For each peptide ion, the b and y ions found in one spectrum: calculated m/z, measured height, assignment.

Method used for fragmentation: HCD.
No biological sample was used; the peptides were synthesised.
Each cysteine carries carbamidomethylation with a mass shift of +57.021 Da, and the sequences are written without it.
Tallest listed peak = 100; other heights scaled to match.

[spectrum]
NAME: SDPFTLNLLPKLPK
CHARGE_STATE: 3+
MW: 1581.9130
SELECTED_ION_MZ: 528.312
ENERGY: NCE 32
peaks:
mz:147.113 ab:5 <y1>
mz:203.066 ab:27 <b2>
mz:244.166 ab:43 <y2>
mz:291.702 ab:14 <y5^2>
mz:300.119 ab:1 <b3>
mz:348.244 ab:3 <y6^2>
mz:357.250 ab:12 <y3>
mz:461.808 ab:5 <y8^2>
mz:485.345 ab:3 <y4>
mz:518.350 ab:7 <y9^2>
mz:568.874 ab:20 <y10^2>
mz:582.397 ab:100 <y5>
mz:642.408 ab:16 <y11^2>
mz:690.934 ab:23 <y12^2>
mz:695.481 ab:15 <y6>
mz:808.565 ab:6 <y7>
mz:922.608 ab:13 <y8>
mz:1035.693 ab:4 <y9>
mz:1136.740 ab:6 <y10>
mz:1283.809 ab:1 <y11>

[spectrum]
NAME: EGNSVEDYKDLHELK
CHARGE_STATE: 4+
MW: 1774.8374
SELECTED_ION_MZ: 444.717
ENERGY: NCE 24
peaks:
mz:147.113 ab:11 <y1>
mz:187.071 ab:4 <b2>
mz:260.197 ab:18 <y2>
mz:263.653 ab:9 <y4^2>
mz:294.840 ab:2 <y7^3>
mz:301.114 ab:2 <b3>
mz:320.195 ab:95 <y5^2>
mz:349.194 ab:67 <y8^3>
mz:377.708 ab:5 <y6^2>
mz:387.536 ab:20 <y9^3>
mz:388.146 ab:2 <b4>
mz:389.239 ab:9 <y3>
mz:430.551 ab:77 <y10^3>
mz:441.756 ab:11 <y7^2>
mz:463.573 ab:63 <y11^3>
mz:492.584 ab:39 <y12^3>
mz:523.287 ab:37 <y8^2>
mz:526.298 ab:11 <y4>
mz:530.598 ab:4 <y13^3>
mz:580.801 ab:48 <y9^2>
mz:639.382 ab:4 <y5>
mz:645.322 ab:100 <y10^2>
mz:694.856 ab:15 <y11^2>
mz:738.372 ab:13 <y12^2>
mz:754.409 ab:11 <y6>
mz:882.504 ab:1 <y7>

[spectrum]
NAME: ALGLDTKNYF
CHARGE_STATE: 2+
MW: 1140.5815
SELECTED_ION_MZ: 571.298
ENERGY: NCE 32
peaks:
mz:166.086 ab:100 <y1>
mz:185.128 ab:90 <b2>
mz:242.150 ab:69 <b3>
mz:329.150 ab:11 <y2>
mz:571.287 ab:87 <y4>
mz:672.335 ab:33 <y5>
mz:699.404 ab:7 <b7>
mz:787.362 ab:53 <y6>
mz:813.446 ab:28 <b8>
mz:900.446 ab:14 <y7>
mz:957.468 ab:77 <y8>
mz:976.510 ab:19 <b9>